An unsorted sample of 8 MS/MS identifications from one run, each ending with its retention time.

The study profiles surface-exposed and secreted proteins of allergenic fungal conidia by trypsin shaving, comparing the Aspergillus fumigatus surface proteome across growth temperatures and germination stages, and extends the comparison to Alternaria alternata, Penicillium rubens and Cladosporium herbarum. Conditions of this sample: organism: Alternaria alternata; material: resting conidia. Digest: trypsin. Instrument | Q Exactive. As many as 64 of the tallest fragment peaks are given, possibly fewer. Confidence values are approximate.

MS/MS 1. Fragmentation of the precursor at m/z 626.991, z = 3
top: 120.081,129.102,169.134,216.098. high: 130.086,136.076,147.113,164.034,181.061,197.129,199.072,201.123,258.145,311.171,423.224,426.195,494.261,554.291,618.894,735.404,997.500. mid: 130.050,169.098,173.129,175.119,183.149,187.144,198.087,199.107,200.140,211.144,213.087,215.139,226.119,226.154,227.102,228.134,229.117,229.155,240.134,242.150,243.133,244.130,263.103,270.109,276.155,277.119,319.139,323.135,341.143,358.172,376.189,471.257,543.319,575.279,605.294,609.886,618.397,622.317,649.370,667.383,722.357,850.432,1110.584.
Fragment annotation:
y1 147.113
y2 276.155
y3 423.224
y4 494.261
y5 622.317
y6 735.404
y7 850.432
y8 997.500
y9 1110.584
b2 216.098
y1-H2O 129.102
y1-NH3 130.086
y2-H2O 258.145
y5-NH3 605.294
b2-H2O 198.087
b2-NH3 199.072
b7-H2O^2 376.189
internal-PVN 311.171
internal-NDK 358.172
internal-PVND 426.195
internal-NDKI 471.257
internal-PVNDK 554.291
F immonium 120.081
Possible sequences: {"SQPVNDKIFDIQAFEK": "very strong, 99%"}
tR = 38.8 min

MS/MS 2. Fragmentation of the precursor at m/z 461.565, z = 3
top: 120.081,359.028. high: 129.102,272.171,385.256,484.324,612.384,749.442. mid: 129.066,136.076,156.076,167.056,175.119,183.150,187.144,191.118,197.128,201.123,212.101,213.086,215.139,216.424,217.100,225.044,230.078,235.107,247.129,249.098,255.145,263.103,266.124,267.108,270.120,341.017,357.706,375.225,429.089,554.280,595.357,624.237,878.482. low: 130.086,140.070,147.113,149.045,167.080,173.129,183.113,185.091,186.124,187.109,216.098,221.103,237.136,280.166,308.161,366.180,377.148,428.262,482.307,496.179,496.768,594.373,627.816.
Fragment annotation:
y1 175.119
y2 272.171
y3 385.256
y4 484.324
y5 612.384
y6 749.442
y6^2 375.225
y7 878.482
y8^2 496.768
y9^2 554.280
y10^2 627.816
b2 129.066
y2-NH3 255.145
y5-NH3 595.357
b7-H2O^2 377.148
internal-DN 230.078
internal-FD-CO 235.107
internal-EH-H2O 249.098
internal-FD 263.103
internal-HQ 266.124
internal-EH 267.108
internal-DNEH 496.179
F immonium 120.081
Possible sequences: {"GAFDNEHQVLPR": "very strong, 99%"}
tR = 21.8 min

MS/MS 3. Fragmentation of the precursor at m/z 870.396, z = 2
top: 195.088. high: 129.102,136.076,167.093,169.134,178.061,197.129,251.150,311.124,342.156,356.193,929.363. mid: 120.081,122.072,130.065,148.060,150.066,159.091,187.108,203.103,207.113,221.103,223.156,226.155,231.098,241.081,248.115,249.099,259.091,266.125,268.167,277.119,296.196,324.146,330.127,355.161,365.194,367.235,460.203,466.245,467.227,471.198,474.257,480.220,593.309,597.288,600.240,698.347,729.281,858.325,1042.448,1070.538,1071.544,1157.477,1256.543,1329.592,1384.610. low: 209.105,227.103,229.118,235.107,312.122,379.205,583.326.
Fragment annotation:
y3 356.193
y5 583.326
y6 698.347
b2 195.088
b3 342.156
b4 471.198
b5 600.240
b6 729.281
b7 858.325
b8 929.363
b9 1042.448
b10 1157.477
b11 1256.543
b12 1384.610
y4-H2O 466.245
y4-NH3 467.227
b3-H2O 324.146
a2 167.093
internal-HL-CO 223.156
internal-ID 229.118
internal-EE-CO 231.098
internal-EE-H2O 241.081
internal-HL 251.150
internal-EE 259.091
internal-QH 266.125
internal-FE 277.119
internal-EEA 330.127
internal-VQH 365.194
internal-DVQH 480.220
F immonium 120.081
Possible sequences: {"GHFEEEEAIDVQHLS": "very strong, 99%"}
tR = 30.6 min

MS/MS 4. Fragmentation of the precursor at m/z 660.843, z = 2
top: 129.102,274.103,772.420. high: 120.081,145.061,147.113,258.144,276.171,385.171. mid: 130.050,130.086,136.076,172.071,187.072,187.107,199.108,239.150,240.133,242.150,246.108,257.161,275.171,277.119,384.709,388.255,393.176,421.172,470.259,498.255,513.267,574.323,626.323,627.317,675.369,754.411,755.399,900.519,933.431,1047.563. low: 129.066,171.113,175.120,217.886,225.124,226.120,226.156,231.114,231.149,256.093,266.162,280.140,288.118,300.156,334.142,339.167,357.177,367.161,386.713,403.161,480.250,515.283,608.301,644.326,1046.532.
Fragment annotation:
y1 147.113
y2 275.171
y3 388.255
y5 574.323
y6 675.369
y7 772.420
y7^2 386.713
y8 900.519
b2 145.061
b3 274.103
b4 421.172
b9 933.431
y1-H2O 129.102
y1-NH3 130.086
y2-H2O 257.161
y2-NH3 258.144
y7-H2O 754.411
y7-NH3 755.399
b3-H2O 256.093
b4-H2O 403.161
a3 246.108
a4 393.176
internal-PT-CO 171.113
internal-GE 187.072
internal-PT 199.108
internal-KP 226.156
internal-LQ 242.150
internal-FK 276.171
internal-EF 277.119
internal-TGE 288.118
internal-GEL 300.156
internal-GEF 334.142
internal-PTGE 385.171
internal-PTGEL 498.255
F immonium 120.081
Possible sequences: {"SGEFKPTGELQK": "very strong, 99%"}
tR = 16.9 min

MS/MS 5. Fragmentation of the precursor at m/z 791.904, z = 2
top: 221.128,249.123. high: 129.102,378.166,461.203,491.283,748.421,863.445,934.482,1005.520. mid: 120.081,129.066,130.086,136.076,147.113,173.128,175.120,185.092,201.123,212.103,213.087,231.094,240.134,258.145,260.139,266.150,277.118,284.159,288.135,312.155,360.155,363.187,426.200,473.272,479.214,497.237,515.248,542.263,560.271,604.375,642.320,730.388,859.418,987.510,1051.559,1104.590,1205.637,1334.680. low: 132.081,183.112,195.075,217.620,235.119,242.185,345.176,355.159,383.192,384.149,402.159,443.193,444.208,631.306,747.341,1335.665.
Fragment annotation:
y1 147.113
y3 363.187
y4 491.283
y7 748.421
y8 863.445
y9 934.482
y10 1005.520
y11 1104.590
y12 1205.637
y13 1334.680
b2 249.123
b3 378.166
b4 479.214
y1-H2O 129.102
y1-NH3 130.086
y2-H2O 258.145
y3-H2O 345.176
y4-H2O 473.272
y10-H2O 987.510
b3-H2O 360.155
b4-H2O 461.203
b5-H2O 560.271
b6-H2O 631.306
a2 221.128
internal-TV-CO 173.128
internal-TV-H2O 183.112
internal-TV 201.123
internal-IK 242.185
internal-FE 277.118
F immonium 120.081
Possible sequences: {"TFETVAADGSIKSEK": "very strong, 99%"}
tR = 19.8 min

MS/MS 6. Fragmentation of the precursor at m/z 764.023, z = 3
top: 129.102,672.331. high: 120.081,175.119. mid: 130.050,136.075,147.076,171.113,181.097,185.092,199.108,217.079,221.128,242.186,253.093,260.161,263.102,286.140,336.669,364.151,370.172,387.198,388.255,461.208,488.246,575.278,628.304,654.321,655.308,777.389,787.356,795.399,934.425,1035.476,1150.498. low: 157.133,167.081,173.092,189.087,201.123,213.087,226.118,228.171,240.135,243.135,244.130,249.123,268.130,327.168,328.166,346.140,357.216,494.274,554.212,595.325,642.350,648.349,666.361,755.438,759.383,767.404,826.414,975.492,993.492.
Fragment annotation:
y1 175.119
y3 387.198
y4 488.246
y5 575.278
y6 672.331
y6^2 336.669
y7 787.356
y8 934.425
y9 1035.476
y10 1150.498
b2 242.186
b3 357.216
b4 494.274
b5 595.325
b6 666.361
b7 795.399
b9 993.492
b11^2 628.304
y3-NH3 370.172
y6-H2O 654.321
y6-NH3 655.308
b6-H2O 648.349
b7-H2O 777.389
b9-H2O 975.492
a7 767.404
internal-PS-H2O 167.081
internal-PT-CO 171.113
internal-TA 173.092
internal-PT-H2O 181.097
internal-PS 185.092
internal-ST 189.087
internal-PT 199.108
internal-DP 213.087
internal-TF-CO 221.128
internal-KD 244.130
internal-TF 249.123
internal-DH 253.093
internal-FD 263.102
internal-PST-H2O 268.130
internal-PST 286.140
internal-TFD-H2O 346.140
internal-TFD 364.151
F immonium 120.081
Possible sequences: {"LKDHTAEPTFDTFDPSTPDR": "very strong, 98%"}
tR = 27.9 min

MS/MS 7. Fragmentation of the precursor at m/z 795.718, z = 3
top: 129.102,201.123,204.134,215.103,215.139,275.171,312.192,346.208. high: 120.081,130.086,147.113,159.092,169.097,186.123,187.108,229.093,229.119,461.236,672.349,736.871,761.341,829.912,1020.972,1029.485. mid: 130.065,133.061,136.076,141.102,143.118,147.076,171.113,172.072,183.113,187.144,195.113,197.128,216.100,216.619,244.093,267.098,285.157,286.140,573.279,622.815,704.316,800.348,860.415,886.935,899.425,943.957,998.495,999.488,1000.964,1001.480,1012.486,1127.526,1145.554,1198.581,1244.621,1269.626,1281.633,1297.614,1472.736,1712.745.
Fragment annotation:
y1 147.113
y2 204.134
y3 275.171
y4 346.208
y5 461.236
y7 704.316
y8 761.341
y9 860.415
y11 1145.554
y11^2 573.279
y12 1244.621
y12^2 622.815
y13^2 672.349
y14 1472.736
y14^2 736.871
y15^2 829.912
y16^2 886.935
y17^2 943.957
y19^2 1029.485
b2 215.103
y1-H2O 129.102
y1-NH3 130.086
y2-H2O 186.123
y19-NH3^2 1020.972
a2 187.108
internal-IG-CO 143.118
internal-IG 171.113
internal-GN 172.072
internal-DI-CO 201.123
internal-NN 229.093
internal-DI 229.119
internal-NE 244.093
internal-IGN 285.157
internal-DIG 286.140
W immonium 159.092
Possible sequences: {"VDIGNNNWEVVREVGNEDAAGK": "very strong, 99%"}
tR = 36.3 min

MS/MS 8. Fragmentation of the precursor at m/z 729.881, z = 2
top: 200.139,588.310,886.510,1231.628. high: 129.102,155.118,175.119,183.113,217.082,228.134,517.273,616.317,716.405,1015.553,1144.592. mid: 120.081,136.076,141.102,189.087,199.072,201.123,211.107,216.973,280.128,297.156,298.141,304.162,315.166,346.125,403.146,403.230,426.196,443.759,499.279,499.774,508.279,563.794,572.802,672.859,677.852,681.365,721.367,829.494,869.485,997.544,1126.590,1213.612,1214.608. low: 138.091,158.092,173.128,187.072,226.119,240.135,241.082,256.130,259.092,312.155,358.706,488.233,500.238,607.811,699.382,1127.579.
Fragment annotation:
y1 175.119
y2 304.162
y3 403.230
y4 517.273
y5 588.310
y6 716.405
y6^2 358.706
y7 829.494
y8 886.510
y8^2 443.759
y9 1015.553
y9^2 508.279
y10 1144.592
y10^2 572.802
y11 1231.628
y11^2 616.317
y12^2 672.859
b2 228.134
b3 315.166
y1-NH3 158.092
y6-NH3 699.382
y8-NH3 869.485
y9-H2O 997.544
y9-H2O^2 499.279
y10-H2O 1126.590
y10-NH3 1127.579
y10-H2O^2 563.794
y11-H2O 1213.612
y11-NH3 1214.608
b2-NH3 211.107
b3-H2O 297.156
b3-NH3 298.141
b4-H2O 426.196
a2 200.139
precursor-NH3^2 721.367
internal-LS-CO 173.128
internal-LS-H2O 183.113
internal-EG 187.072
internal-SE-CO 189.087
internal-SE-H2O 199.072
internal-LS 201.123
internal-SE 217.082
internal-EE-H2O 241.082
internal-EE 259.092
internal-SEE 346.125
internal-SEEG 403.146
Possible sequences: {"NLSEEGLKANVER": "very strong, 99%"}
tR = 19.2 min